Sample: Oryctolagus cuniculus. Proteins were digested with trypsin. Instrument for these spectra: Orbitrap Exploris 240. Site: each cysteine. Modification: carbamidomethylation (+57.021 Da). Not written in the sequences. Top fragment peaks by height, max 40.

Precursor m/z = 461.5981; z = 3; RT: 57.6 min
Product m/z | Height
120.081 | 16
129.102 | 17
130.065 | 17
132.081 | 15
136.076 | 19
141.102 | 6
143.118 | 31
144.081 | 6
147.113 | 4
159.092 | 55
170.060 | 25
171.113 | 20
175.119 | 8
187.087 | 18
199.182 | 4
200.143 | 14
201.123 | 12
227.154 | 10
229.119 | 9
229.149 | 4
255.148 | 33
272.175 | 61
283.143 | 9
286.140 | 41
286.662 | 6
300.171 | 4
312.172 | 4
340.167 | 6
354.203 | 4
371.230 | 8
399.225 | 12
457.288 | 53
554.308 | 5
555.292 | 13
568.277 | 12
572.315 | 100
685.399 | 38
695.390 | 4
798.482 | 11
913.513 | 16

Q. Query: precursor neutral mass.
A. Multiplying (m/z − 1.00728) by 3 gives a neutral mass of 1381.772 Da.

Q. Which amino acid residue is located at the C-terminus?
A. The residue is arginine (R).

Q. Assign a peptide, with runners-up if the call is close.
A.
1. WIGLDLIN[+0.9840]GKPR, probability 0.99

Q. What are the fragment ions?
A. 143.118 [internal-IG-CO] | 159.092 [imm W] | 171.113 [internal-IG] | 175.119 [y1] | 201.123 [internal-LD-CO] | 229.119 [internal-LD] | 229.149 [y4²⁺] | 255.148 [y2-NH3] | 272.175 [y2] | 286.140 [internal-GLD] | 286.662 [y5²⁺] | 300.171 [b2] | 399.225 [internal-IGLD] | 457.288 [y4] | 555.292 [y5-NH3] | 572.315 [y5] | 685.399 [y6] | 798.482 [y7] | 913.513 [y8]

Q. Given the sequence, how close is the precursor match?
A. theoretical_mz=461.5979; error=+0.5 ppm.

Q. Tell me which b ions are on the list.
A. b2.

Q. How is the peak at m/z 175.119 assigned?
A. That's y1 at m/z 175.119, in other words the last residue (R), charge 1+.